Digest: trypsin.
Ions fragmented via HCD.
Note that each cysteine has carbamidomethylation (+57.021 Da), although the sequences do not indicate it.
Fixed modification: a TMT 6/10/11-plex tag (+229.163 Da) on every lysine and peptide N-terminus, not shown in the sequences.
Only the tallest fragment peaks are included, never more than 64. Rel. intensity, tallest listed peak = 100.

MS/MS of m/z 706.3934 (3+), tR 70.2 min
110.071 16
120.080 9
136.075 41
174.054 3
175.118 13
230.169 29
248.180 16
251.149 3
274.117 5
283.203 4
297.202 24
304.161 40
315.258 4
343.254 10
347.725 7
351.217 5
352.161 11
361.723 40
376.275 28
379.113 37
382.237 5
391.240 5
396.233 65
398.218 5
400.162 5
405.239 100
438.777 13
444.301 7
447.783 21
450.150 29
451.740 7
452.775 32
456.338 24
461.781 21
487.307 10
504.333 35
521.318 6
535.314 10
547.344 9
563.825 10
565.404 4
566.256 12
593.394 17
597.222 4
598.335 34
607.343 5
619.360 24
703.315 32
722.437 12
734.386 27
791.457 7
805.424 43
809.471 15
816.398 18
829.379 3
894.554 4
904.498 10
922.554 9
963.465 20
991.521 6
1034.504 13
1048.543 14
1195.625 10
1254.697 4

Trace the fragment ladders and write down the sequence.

With m/z 706.3934 and charge 3+, the precursor has a neutral mass of 2116.158 Da.

With water plus a proton (19.018) as the starting point, the y ladder from the C-terminus reads:
y1 376.275: +357.257 = K(+229.16)
y2 504.333: +128.058 = Q
y3 619.360: +115.027 = D
y4 734.386: +115.026 = D
y5 805.424: +71.038 = A
y6 904.498: +99.074 = V
y7 991.521: +87.023 = S
y8 1048.543: +57.022 = G
Last y ion to whole peptide (MH+): 1068.62 = a stretch that the mass alone does not identify

b series, reading in from the N-terminus, initial value a proton (1.007):
b1 343.254: +342.247 = L/I with the terminal +229.16
b2 456.338: +113.084 = L/I
b3 593.394: +137.056 = H
b4 722.437: +129.043 = E
b5 809.471: +87.034 = S
b6 922.554: +113.083 = L/I

b 922.554 plus y 1048.543 differs from the neutral mass plus two protons by 147.08 = F

The matching sequence is LLHESLFGSVADDQK, which has a calculated mass of 2116.157 Da. The masses do not tell L from I, so that choice is not read from the ladders.

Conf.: 99%
Peak assignments: 405.239 [b(5)++]; 396.233 [b(5)-H2O++]; 805.424 [y(5)+]; 361.723 [b(4)++]; 504.333 [y(2)+]; 598.335 [b(9)-H2O++]; 452.775 [b(6)-H2O++]; 230.169 [cleaved tag]; 376.275 [y(1)+]; 734.386 [y(4)+]; 297.202 [b(3)++]; 456.338 [b(2)+]; 619.360 [y(3)+]; 461.781 [b(6)++]; 593.394 [b(3)+]; 110.071 [imm(H)]; 809.471 [b(5)+]; 1048.543 [y(8)+]; 722.437 [b(4)+]; 343.254 [b(1)+]; 487.307 [y(2)-NH3+]; 904.498 [y(6)+]; 535.314 [b(7)++]; 563.825 [b(8)++]; 120.080 [imm(F)]; 922.554 [b(6)+]; 791.457 [b(5)-H2O+]; 991.521 [y(7)+]; 607.343 [b(9)++]; 894.554 [a(6)+]; 565.404 [a(3)+]; 315.258 [a(1)+]; 251.149 [int LH]